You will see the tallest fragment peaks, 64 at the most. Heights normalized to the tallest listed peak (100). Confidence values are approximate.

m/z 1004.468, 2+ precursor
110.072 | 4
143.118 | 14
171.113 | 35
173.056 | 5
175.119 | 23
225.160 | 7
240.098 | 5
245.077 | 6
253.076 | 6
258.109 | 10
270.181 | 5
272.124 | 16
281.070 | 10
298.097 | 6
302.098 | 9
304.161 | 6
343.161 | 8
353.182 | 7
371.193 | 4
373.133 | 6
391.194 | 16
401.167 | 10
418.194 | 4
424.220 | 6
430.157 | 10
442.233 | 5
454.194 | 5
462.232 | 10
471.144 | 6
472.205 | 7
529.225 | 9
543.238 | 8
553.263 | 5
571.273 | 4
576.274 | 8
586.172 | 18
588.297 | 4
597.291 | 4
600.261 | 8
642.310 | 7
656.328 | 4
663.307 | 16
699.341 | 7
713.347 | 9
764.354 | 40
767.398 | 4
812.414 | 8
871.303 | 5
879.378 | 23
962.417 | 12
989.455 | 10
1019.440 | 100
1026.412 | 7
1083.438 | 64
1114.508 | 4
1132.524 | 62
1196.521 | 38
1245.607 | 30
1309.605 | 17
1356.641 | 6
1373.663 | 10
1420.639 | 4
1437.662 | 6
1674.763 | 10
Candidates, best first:
* VAVGDEQLLGM[Oxidation]DTSNASER (confidence 99%)
Formula: C80H134N24O34S
Calculated mass: 2006.9215 Da
Share of listed intensity explained: 81%
Neutral mass: 2006.921 Da
Residues whose order the peaks leave open: V1-A2, G4-D5
Fragment matches: 143.118 [a2], 171.113 [b2], 173.056 [internal GD], 175.119 [y1], 240.098 [internal EQ-H2O], 245.077 [internal DE], 258.109 [internal EQ], 270.181 [b3], 272.124 [internal VGD], 302.098 [internal GDE], 304.161 [y2], 343.161 [internal AVGD], 353.182 [internal EQL-H2O], 371.193 [internal EQL], 373.133 [internal DEQ], 391.194 [y3], 401.167 [internal VGDE], 424.220 [b5-H2O], 430.157 [internal GDEQ], 442.233 [b5], 462.232 [y4], 553.263 [b6-H2O], 571.273 [b6], 576.274 [y5], 663.307 [y6], 764.354 [y7], 812.414 [b8], 879.378 [y8], 962.417 [y9-CH4SO], 1019.440 [y10-CH4SO], 1026.412 [y9], 1083.438 [y10], 1132.524 [y11-CH4SO], 1196.521 [y11], 1245.607 [y12-CH4SO], 1309.605 [y12], 1373.663 [y13-CH4SO], 1420.639 [y13-NH3], 1437.662 [y13], 1674.763 [y16-CH4SO]

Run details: Species in the dataset: Spodoptera frugiperda and Trichoplusia ni. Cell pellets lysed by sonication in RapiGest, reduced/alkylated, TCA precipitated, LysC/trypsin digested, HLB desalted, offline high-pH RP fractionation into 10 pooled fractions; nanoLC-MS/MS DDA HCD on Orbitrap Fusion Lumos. Sample conditions: strain: Sf21; material: cells; extract: tryptic peptides, high pH reversed-phase prefractionated; method: MaxQuant Andromeda peak list, HCD FTMS. enzyme=trypsin. Fragments with a clear isotope pattern were recalculated as singly charged ions.